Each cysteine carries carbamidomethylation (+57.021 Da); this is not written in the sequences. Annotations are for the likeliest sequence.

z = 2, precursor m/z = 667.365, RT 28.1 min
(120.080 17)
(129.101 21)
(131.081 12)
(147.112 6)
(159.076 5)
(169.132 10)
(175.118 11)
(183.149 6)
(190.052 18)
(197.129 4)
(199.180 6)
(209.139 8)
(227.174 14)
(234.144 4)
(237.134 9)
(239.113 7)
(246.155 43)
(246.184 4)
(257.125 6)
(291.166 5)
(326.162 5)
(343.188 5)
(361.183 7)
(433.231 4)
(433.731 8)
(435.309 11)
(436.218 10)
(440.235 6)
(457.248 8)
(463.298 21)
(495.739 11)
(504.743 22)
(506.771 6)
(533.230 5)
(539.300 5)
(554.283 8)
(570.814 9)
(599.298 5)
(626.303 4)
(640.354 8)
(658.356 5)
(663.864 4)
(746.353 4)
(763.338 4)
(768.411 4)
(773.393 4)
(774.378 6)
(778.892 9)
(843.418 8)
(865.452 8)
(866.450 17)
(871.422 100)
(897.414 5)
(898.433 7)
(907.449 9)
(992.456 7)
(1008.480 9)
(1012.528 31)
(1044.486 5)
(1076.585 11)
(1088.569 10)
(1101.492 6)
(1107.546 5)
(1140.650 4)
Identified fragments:
m/z 175.118: y1
m/z 246.155: y2
m/z 361.183: y3
m/z 533.230: y5
m/z 774.378: y7
m/z 871.422: y8
m/z 436.218: y8(2+)
m/z 1008.480: y9
m/z 504.743: y9(2+)
m/z 1107.546: y10
m/z 554.283: y10(2+)
m/z 227.174: b2
m/z 463.298: b4
m/z 1088.569: b10
m/z 495.739: y9-18(2+)
m/z 199.180: a2
m/z 435.309: a4
m/z 658.356: precursor-18(2+)
m/z 209.139: int. VH-28
m/z 237.134: int. VH
Match: LLVHPQIGDDAR
Reliability: very strong, 99%
Next best: -
Modified residues: none
Calculated mass: 1332.7150 Da
Share of listed intensity explained: 48%
Cleavages seen: 8 of 11
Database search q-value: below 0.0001
Protein: E3 ubiquitin-protein ligase hecd-1 (hecd-1, V6CLA2)
Location: 2366-2377
Precursor neutral mass: 1332.715 Da
Order not shown by the fragments: Q6-I7, G8-D9

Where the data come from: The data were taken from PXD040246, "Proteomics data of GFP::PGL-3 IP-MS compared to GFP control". The sample was prepared from Caenorhabditis elegans. Recorded for this sample: material: embryos; treatment: heat stress (26 °C); extract: GFP-Trap immunoprecipitation. Peptides were produced with trypsin as the protease. Instrument: Orbitrap Exploris 480 (fragmentation by HCD).